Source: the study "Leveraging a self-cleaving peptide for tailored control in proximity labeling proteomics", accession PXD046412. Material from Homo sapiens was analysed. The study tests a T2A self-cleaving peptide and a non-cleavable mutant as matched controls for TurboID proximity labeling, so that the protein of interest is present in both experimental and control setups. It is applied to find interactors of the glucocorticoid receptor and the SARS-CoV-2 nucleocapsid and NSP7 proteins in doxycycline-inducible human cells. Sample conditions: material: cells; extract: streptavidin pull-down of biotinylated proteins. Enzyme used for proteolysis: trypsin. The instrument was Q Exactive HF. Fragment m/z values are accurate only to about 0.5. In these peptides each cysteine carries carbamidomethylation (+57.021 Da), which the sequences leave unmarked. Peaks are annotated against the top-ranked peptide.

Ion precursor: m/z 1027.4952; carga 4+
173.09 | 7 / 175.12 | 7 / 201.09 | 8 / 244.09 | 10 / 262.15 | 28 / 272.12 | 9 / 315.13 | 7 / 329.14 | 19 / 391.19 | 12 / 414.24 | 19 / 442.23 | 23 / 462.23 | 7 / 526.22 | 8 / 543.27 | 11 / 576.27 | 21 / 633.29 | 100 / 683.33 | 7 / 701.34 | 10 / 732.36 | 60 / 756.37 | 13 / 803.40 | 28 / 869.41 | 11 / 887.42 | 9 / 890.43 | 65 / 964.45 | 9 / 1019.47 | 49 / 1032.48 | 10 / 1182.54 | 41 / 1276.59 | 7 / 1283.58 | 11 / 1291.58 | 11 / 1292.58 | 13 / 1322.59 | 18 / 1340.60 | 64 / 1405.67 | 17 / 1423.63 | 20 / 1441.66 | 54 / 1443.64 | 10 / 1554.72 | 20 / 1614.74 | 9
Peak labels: nothing assigned
Top candidate: unidentified